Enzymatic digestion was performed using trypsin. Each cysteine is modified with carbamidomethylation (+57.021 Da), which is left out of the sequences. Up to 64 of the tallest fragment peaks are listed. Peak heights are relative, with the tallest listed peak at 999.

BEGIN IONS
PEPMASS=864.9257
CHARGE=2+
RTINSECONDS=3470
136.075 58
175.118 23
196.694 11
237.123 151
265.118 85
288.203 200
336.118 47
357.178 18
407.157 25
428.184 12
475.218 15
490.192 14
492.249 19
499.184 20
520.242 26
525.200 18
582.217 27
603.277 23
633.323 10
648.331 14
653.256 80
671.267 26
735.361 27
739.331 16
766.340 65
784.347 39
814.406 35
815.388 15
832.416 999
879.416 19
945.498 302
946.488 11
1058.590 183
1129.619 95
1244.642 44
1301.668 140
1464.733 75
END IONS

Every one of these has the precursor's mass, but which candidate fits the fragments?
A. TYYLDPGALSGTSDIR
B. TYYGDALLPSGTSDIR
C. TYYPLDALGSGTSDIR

B, namely TYYGDALLPSGTSDIR. The number of matched b and y ions is 9 for A, 16 for B and 9 for C.

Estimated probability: 0.99
Peak annotations: [(136.08, "immonium Y"), (175.12, "y1"), (237.12, "a2"), (265.12, "b2"), (288.20, "y2"), (336.12, "int YGD"), (357.18, "int GDAL"), (407.16, "int YGDA"), (428.18, "b3"), (499.18, "int YYGD"), (582.22, "b5-H2O"), (648.33, "y6"), (653.26, "b6-H2O"), (671.27, "b6"), (735.36, "y7"), (766.34, "b7-H2O"), (784.35, "b7"), (814.41, "y15++"), (815.39, "y8-NH3"), (832.42, "y8"), (879.42, "b8-H2O"), (945.50, "y9"), (1058.59, "y10"), (1129.62, "y11"), (1244.64, "y12"), (1301.67, "y13"), (1464.73, "y14")]